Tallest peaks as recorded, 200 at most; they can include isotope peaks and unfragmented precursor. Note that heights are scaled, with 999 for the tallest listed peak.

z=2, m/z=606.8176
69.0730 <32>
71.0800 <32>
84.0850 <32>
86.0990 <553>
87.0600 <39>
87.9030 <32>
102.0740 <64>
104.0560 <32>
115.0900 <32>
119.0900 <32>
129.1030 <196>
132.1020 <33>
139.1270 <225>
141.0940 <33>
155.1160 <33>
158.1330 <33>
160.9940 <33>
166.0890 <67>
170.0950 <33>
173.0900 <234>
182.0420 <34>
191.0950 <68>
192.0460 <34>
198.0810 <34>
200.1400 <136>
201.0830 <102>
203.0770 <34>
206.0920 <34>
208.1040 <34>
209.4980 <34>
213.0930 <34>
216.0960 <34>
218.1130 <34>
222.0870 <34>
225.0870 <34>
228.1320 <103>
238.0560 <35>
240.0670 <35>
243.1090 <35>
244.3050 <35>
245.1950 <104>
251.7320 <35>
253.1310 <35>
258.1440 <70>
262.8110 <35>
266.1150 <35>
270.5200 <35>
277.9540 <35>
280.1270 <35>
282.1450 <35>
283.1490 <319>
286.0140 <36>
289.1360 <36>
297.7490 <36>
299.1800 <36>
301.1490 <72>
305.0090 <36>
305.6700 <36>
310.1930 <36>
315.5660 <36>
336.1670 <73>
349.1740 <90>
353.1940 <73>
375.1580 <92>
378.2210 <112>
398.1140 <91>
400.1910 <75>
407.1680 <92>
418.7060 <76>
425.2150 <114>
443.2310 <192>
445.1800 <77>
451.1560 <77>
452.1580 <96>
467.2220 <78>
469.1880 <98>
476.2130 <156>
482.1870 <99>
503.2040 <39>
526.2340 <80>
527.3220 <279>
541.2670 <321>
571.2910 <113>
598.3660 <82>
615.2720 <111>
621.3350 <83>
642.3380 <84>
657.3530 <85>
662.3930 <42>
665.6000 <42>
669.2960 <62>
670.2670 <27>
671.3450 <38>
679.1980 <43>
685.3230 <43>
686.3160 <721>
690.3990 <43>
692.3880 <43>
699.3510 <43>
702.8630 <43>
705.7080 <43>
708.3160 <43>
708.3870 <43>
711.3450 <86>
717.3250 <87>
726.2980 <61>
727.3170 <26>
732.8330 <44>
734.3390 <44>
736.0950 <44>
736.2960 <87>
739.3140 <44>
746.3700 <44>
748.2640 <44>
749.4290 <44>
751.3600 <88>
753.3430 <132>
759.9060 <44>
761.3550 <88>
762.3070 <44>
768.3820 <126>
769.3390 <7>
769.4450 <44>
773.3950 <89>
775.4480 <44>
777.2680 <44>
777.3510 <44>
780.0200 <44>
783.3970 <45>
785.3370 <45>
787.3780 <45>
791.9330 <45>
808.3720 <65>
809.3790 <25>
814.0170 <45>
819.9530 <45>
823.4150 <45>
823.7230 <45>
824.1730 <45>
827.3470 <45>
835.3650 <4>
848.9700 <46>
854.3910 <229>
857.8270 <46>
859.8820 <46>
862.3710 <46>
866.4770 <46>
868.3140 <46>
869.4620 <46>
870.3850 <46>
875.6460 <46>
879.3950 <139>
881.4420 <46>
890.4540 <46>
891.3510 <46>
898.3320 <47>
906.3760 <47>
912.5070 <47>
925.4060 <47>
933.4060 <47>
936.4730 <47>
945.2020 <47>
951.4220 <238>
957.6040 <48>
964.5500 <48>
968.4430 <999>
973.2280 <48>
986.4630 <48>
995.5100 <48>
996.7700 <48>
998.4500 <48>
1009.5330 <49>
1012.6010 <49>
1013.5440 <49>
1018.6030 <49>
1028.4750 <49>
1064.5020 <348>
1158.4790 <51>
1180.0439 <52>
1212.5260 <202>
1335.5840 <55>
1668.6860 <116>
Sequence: AEKNQDPANIL (99%)
Monoisotopic mass: 1211.6146 Da | Error: +5.0 ppm | Cleavages seen: 7 of 10 | Protein match: Serine/threonine-protein kinase greatwall (MASTL, Q96GX5) | Protein positions: 225-235 | Taxon: Homo sapiens | Neutral mass: 1211.621 Da | Residues the ladder does not order: A1-E2, K3-N4, P7-A8
Identified fragments:
* 132.1020 = y1
* 527.3220 = y5
* 642.3380 = y6
* 201.0830 = b2
* 443.2310 = b4
* 571.2910 = b5
* 686.3160 = b6
* 854.3910 = b8
* 968.4430 = b9
* 541.2670 = b10++
* 995.5100 = y9-NH3
* 425.2150 = b4-H2O
* 669.2960 = b6-NH3
* 418.7060 = b8-H2O++
* 951.4220 = b9-NH3
* 476.2130 = b9-NH3++
* 1064.5020 = b10-NH3
* 173.0900 = a2
* 200.1400 = int(NI-CO)
* 228.1320 = int(NI)
* 243.1090 = int(NQ)
* 258.1440 = int(EK)
* 86.0990 = imm(L/I)

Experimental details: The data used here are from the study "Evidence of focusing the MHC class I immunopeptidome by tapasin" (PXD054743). The sample was prepared from Homo sapiens. Non-denaturing cell lysis, MHC class I immunoaffinity purification with pan-HLA class I antibody W6/32, acid elution of peptides, fractionation into 9 peptide pools per line; DDA on a SCIEX TripleTOF 5600+. Sample details: strain: LCL 721.220; material: B-lymphoblast cell line; genotype: HLA-B*44:05 with tapasin; extract: MHC class I immunoaffinity purified peptides, acid eluted; fraction: 4. Which protease was used? None; the peptides were measured undigested. Instrument = TripleTOF 5600.